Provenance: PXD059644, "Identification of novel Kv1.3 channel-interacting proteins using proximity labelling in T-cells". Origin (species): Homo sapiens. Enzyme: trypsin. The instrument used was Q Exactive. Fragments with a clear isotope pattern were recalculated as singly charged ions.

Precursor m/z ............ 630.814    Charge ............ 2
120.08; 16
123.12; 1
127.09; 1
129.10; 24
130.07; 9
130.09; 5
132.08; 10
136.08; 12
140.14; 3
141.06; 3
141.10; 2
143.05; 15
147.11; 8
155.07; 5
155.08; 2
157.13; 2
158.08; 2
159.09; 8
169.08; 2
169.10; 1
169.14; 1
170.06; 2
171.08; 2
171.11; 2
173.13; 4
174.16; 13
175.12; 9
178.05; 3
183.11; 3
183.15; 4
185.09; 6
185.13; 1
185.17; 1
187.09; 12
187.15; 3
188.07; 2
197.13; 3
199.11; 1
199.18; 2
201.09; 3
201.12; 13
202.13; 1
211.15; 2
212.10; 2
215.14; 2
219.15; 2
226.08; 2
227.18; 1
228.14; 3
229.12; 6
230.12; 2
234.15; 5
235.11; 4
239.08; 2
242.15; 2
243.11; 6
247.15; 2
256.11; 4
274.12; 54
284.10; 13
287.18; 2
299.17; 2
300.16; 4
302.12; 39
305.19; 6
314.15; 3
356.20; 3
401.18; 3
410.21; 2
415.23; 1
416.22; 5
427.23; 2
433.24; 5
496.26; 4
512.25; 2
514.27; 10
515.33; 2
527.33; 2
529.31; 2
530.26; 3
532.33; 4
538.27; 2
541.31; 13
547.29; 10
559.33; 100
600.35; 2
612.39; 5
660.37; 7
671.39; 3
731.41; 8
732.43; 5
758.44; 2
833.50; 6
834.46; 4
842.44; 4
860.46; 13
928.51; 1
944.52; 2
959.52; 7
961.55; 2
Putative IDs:
1) DWVEALNQASK (prob. 99%)
Theoretical neutral mass: 1259.6146 Da | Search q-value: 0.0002 | Measured neutral mass: 1259.613 Da
Fragment ions: 147.11 y1; 234.15 y2; 305.19 y3; 433.24 y4; 547.29 y5; 660.37 y6; 731.41 y7; 860.46 y8; 959.52 y9; 302.12 b2; 401.18 b3; 129.10 y1-18; 130.09 y1-17; 287.18 y3-18; 415.23 y4-18; 416.22 y4-17; 530.26 y5-17; 842.44 y8-18; 284.10 b2-18; 274.12 a2; 299.17 int ALN; 300.16 int VEA; 356.20 int LNQ; 427.23 int ALNQ; 159.09 immonium W